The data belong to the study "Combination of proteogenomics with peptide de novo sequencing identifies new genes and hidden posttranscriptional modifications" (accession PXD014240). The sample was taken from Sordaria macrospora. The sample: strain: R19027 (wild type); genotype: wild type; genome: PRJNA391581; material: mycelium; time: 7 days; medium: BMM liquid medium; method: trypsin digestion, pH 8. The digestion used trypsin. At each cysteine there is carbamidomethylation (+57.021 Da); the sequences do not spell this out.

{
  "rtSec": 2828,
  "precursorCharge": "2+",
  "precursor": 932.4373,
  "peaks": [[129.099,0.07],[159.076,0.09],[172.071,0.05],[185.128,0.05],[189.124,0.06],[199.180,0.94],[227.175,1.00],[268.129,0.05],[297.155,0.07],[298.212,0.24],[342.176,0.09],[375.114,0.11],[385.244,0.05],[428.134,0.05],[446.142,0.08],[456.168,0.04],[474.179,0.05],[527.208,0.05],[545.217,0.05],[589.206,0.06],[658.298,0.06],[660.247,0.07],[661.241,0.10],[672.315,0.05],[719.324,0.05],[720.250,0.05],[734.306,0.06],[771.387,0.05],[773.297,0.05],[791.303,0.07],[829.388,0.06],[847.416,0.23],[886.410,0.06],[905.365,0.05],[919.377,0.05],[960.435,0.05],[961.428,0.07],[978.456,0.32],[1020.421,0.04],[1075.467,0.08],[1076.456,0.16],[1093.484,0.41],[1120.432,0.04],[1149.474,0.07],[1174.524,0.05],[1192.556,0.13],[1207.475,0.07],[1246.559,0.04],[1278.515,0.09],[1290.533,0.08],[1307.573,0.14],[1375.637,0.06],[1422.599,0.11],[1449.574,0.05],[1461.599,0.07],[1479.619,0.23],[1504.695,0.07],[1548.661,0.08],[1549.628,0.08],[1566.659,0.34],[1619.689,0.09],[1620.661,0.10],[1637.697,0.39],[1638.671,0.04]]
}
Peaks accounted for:
y2: 189.124
y7: 719.324
y8: 847.416
y9: 978.456
y10: 1093.484
y11: 1192.556
y12: 1307.573
y13: 1422.599
y14: 1479.619
y15: 1566.659
y16: 1637.697
b2: 227.175
b3: 298.212
b4: 385.244
b7: 672.315
b8: 771.387
b9: 886.410
b13: 1375.637
b14: 1504.695
y4-H2O: 342.176
y9-NH3: 961.428
y10-H2O: 1075.467
y10-NH3: 1076.456
y15-H2O: 1548.661
y15-NH3: 1549.628
y16-H2O: 1619.689
y16-NH3: 1620.661
a2: 199.180
internal-AS: 159.076
internal-GN: 172.071
internal-LA: 185.128
internal-SGDD: 375.114
Peptide matches:
1. ILASGDDVDMKTEEGNGL - 99%
Mods: none; Chemical formula: C76H126N20O32S; Theoretical neutral mass: 1862.8568 Da; Intensity explained: 76%; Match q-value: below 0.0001; Organism: Sordaria macrospora; Measured neutral mass: 1862.860 Da; Order taken from the database: T12-E13, G15-N16, G17-L18